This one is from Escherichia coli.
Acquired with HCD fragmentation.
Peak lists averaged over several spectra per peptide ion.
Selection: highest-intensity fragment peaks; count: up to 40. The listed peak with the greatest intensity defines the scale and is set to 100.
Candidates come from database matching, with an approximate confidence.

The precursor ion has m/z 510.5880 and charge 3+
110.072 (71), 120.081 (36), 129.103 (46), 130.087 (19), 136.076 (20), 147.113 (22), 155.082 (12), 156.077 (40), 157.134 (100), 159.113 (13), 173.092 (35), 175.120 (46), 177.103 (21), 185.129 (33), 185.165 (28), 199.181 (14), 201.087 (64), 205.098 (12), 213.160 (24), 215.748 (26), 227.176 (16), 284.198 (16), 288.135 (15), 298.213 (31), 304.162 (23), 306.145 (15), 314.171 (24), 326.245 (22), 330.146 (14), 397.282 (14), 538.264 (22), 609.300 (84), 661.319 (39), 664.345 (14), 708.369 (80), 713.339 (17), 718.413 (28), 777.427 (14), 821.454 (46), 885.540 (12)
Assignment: ALGFTAQQGGWEKH
Match confidence: 60%
Identified fragments: [(157.134, "a2"), (110.072, "immonium H"), (156.077, "y1"), (120.081, "immonium F"), (185.129, "b2"), (713.339, "y6"), (306.145, "int GFT"), (288.135, "int GFT-H2O")]